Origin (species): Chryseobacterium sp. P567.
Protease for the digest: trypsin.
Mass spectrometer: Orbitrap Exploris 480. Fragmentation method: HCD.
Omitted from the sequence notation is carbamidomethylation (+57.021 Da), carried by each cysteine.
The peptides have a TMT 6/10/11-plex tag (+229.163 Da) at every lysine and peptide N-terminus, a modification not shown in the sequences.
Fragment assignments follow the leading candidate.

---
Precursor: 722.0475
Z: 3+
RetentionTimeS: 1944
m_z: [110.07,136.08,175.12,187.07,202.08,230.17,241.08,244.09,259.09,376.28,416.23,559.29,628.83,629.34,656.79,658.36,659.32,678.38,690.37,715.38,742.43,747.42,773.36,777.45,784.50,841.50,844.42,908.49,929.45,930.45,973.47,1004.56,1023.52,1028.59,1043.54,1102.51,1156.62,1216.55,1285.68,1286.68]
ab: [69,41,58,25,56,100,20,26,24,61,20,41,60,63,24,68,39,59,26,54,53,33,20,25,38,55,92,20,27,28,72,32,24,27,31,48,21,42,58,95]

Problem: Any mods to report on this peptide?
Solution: None to report.

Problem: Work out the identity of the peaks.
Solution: [(110.07, "immonium H"), (136.08, "immonium Y"), (230.17, "tag ion"), (376.28, "y1"), (628.83, "b9++"), (629.34, "b4"), (678.38, "y4"), (742.43, "b5"), (777.45, "y5"), (841.50, "b6"), (908.49, "y6"), (1004.56, "b7"), (1023.52, "y7")]

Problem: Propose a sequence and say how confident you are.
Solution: DGQVLVYHDMVGMNK
Conf.: 0.99
Also possible: n/a

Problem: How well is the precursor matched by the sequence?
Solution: Theory gives m/z 722.0480; the error is then -0.7 ppm.

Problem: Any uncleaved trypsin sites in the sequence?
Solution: No.

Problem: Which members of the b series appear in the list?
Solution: b4, b5, b6, b7 and b9.

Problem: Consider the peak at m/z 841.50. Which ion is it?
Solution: m/z 841.50 corresponds to b6, i.e. the first 6 residues (DGQVLV), charge 1+.